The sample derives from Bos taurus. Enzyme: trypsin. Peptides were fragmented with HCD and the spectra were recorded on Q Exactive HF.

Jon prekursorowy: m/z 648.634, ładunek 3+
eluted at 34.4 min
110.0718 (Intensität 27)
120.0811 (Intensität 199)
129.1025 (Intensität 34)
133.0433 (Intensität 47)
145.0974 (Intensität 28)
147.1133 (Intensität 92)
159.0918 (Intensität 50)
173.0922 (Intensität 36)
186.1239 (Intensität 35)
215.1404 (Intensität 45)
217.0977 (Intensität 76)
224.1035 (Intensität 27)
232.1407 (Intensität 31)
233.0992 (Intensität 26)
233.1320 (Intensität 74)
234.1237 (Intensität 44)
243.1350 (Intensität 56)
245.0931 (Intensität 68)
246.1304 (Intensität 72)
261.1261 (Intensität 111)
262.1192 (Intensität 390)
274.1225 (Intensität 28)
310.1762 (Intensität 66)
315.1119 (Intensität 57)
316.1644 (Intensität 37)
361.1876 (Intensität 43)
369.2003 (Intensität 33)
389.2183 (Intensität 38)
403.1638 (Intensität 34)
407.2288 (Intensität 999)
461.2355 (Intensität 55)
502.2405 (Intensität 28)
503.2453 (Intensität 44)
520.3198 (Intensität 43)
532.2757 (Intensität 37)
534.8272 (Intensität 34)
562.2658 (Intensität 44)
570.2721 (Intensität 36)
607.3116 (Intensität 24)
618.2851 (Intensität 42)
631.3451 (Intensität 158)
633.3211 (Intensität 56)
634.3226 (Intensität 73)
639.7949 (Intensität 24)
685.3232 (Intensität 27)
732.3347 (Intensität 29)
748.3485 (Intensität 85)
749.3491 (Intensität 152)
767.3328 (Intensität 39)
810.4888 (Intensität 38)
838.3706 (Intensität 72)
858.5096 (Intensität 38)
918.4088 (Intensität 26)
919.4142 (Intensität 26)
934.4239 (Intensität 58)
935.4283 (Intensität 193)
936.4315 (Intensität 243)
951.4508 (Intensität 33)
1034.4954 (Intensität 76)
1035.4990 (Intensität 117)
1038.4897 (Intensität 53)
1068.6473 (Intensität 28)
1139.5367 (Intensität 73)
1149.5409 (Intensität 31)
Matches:
1. ATC(cam)IEMVTSLAC(cam)THHGR	90%
Modified residues: carbamidomethylation on C3 and carbamidomethylation on C12; Theoretical neutral mass: 1942.8812 Da; Bonds covered: 10 of 16; From protein: 26S proteasome non-ATPase regulatory subunit 5 (PSMD5, Q0P5A6); Protein positions: 225-241; Organism: Bos taurus; Residues the ladder does not order: A1-T2, C3-E5, M6-V7, T13-H14, G16-R17
Peaks accounted for: 110.0718 Imm-H, 133.0433 Imm-C(cam), 145.0974 a2, 173.0922 b2, 232.1407 y2, 315.1119 b3-H2O, 369.2003 y3, 570.2721 y10++, 607.3116 y5, 685.3232 y12++, 767.3328 y6, 838.3706 y7, 934.4239 y8-NH3, 951.4508 y8, 1038.4897 y9, 1139.5367 y10